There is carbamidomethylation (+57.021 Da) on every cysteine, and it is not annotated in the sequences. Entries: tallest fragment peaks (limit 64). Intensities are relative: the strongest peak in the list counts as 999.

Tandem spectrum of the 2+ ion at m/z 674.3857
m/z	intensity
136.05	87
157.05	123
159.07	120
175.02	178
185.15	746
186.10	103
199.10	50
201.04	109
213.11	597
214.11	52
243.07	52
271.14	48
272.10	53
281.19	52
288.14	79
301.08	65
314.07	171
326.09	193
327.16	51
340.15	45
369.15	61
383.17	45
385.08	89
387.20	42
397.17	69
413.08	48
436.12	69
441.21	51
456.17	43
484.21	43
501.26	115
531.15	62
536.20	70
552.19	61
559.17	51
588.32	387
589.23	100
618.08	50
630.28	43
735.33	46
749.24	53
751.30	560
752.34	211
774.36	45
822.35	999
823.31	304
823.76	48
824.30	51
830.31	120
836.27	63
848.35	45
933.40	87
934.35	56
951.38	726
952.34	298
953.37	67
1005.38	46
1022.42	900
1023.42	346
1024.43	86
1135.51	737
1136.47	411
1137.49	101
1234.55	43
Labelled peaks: 175.02 = y1 +R; 288.14 = y2 +I; 387.20 = y3 +V; 501.26 = y4 +N; 588.32 = y5 +S; 751.30 = y6 +Y; 822.35 = y7 +A; 951.38 = y8 +E; 1022.42 = y9 +A; 1135.51 = y10 +L; 1234.55 = y11 +V; 213.11 = b2 +LV; 326.09 = b3 +L; 397.17 = b4 +A; 157.05 = y1-H2O; 271.14 = y2-NH3; 484.21 = y4-NH3; 1005.38 = y9-NH3; 830.31 = b8-NH3; 185.15 = a2; 933.40 = y8-H2O or a9; 136.05 = Imm-Y; 589.23 = y5 isotope; 752.34 = y6 isotope; 823.31 = y7 isotope; 952.34 = y8 isotope; 1023.42 = y9 isotope; 1136.47 = y10 isotope
Top candidate: LVLAEAYSNVIR, very strong, 99%
PTMs: none
Monoisotopic mass: 1346.7558 Da
Bonds covered: 11 of 11
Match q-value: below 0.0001
From protein: Putative anti-sigma regulatory factor, serine/threonine protein kinase (Tery_4818, Q10VF9)
Taxon: Trichodesmium erythraeum

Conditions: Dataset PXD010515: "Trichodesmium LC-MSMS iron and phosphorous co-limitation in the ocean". The sample derives from Trichodesmium erythraeum IMS101. The peptides result from digestion with trypsin. Measurements were performed with Orbitrap Fusion as the instrument. MS2 resolution: low (0.5 m/z tolerance).